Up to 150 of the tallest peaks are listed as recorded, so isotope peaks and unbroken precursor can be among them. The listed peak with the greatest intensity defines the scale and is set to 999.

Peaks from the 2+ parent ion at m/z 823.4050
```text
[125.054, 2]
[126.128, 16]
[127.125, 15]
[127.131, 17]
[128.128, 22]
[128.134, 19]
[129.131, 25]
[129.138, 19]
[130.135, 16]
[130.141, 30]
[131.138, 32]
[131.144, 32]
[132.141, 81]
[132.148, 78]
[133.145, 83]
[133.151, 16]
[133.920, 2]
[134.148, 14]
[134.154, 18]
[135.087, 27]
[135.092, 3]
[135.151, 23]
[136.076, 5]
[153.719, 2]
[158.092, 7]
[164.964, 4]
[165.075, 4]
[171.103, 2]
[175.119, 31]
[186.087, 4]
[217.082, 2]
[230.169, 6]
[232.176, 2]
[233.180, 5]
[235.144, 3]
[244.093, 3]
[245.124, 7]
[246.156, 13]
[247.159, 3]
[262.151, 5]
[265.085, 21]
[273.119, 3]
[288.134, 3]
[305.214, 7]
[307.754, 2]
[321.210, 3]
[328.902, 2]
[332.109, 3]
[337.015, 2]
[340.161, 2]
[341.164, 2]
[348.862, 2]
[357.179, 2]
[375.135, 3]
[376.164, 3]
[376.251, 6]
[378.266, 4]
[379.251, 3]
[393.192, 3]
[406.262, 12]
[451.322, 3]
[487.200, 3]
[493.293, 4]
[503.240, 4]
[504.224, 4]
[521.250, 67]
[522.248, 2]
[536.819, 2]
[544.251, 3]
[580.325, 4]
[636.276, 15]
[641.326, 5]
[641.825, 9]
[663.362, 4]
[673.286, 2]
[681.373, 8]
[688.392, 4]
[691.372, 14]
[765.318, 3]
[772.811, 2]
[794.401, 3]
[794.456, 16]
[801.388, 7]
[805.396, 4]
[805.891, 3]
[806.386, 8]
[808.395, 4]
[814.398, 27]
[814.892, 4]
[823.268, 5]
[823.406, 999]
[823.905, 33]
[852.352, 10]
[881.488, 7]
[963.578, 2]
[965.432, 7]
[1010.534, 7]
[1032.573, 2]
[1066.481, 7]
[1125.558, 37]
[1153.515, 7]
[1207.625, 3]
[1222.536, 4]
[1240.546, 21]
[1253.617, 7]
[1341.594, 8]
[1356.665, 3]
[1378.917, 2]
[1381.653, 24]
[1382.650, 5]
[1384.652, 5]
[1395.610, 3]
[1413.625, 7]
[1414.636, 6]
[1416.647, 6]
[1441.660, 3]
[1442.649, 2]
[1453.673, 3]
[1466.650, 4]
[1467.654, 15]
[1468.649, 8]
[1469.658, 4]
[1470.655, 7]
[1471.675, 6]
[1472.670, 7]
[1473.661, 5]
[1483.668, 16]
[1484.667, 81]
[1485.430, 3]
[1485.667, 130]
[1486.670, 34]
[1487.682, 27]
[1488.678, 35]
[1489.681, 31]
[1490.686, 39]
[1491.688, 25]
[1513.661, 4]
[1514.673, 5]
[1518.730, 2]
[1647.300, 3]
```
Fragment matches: 126.128 tag reporter, 127.125 tag reporter, 127.131 tag reporter, 128.128 tag reporter, 128.134 tag reporter, 129.131 tag reporter, 129.138 tag reporter, 130.135 tag reporter, 130.141 tag reporter, 131.138 tag reporter, 131.144 tag reporter, 132.141 tag reporter, 132.148 tag reporter, 133.145 tag reporter, 133.151 tag reporter, 134.148 tag reporter, 134.154 tag reporter, 135.151 tag reporter, 158.092 y1-NH3+, 175.119 y1+, 245.124 y2-NH3+, 262.151 y2+, 305.214 intact tag, 332.109 internal SED, 375.135 internal DQM, 376.164 y3-NH3+, 378.266 a1+, 393.192 y3+, 406.262 b1+, 493.293 b2+, 503.240 y4-H2O+, 504.224 y4-NH3+, 521.250 y4+, 522.248 y4+ iso1, 580.325 b3+, 636.276 y5+, 663.362 b4-H2O+, 681.373 b4+, 765.318 y6+, 794.456 b5+, 814.398 precursor-H2O++, 814.892 precursor-H2O++ iso1, 823.406 precursor++, 823.905 precursor++ iso1, 852.352 y7+, 881.488 b6+, 965.432 y8+, 1010.534 b7+, 1066.481 y9+, 1125.558 b8+, 1153.515 y10+, 1222.536 y11-H2O+, 1240.546 y11+, 1253.617 b9+, 1356.665 a10+, 1384.652 b10+, 1453.673 b11-H2O+
Sequence: [+304.2071]-TSSTLSEDQMSR
Confidence in the match: secure, 99%
Could also be: none
Modifications: a TMTpro tag on the N-terminus | Mass error: +0.3 ppm | Matched intensity: 71% | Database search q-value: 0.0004 | Source protein: Phosphatidylinositol 3-kinase catalytic subunit type 3 (Pik3c3, Q6PF93) | Protein positions: 163-174 | Precursor neutral mass: 1644.795 Da

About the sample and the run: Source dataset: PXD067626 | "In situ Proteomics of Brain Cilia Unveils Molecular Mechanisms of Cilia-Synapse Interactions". The material is from Mus musculus. Sample details: extract: streptavidin-enriched biotinylated proteins; fraction: fraction 2. Proteolysis was carried out with trypsin. Peptides were fragmented with HCD.